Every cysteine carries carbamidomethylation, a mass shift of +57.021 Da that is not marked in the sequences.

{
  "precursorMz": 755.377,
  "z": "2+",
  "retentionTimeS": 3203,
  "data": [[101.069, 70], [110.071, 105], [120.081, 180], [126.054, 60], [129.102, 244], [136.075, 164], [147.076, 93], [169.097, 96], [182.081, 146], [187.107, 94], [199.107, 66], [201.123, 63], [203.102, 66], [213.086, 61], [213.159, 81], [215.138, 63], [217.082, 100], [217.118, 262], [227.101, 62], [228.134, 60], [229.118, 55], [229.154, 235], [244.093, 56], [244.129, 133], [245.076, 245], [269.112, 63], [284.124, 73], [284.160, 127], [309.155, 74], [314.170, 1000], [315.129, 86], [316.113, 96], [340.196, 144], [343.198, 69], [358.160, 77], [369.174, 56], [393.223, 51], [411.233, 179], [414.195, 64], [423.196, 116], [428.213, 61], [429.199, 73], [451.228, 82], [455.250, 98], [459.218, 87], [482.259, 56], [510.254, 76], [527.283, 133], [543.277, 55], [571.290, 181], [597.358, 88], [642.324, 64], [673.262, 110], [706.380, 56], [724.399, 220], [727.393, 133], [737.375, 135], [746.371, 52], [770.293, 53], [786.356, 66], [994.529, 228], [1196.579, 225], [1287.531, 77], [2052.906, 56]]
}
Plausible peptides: {"DEIDEALPNKAPPT": 0.90}
Modified residues: none; Matched intensity: 39%; Bond coverage: 6 of 13; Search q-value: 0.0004; Protein: Cytochrome P450 3A11 (Cyp3a11, Q64459); Species: Mus musculus; Neutral mass: 1508.739 Da; Order not shown by the fragments: D1-E2, D4-A6, P8-A11, P13-T14
Annotated peaks:
ion	m/z
y2-H2O+	199.107
a2+	217.082
y2+	217.118
b2+	245.076
y3+	314.170
int DEA	316.113
int PNK	340.196
b3+	358.160
int PNKA	411.233
int IDEA	429.199
b6+	673.262
y7-H2O+	706.380
y7+	724.399
p-H2O++	746.371
b7+	786.356
b11+	1196.579

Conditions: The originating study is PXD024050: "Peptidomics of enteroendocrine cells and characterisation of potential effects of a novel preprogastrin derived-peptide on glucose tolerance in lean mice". The sample is from Mus musculus. No protease digestion was performed before the peptides were measured. The instrument was Q Exactive.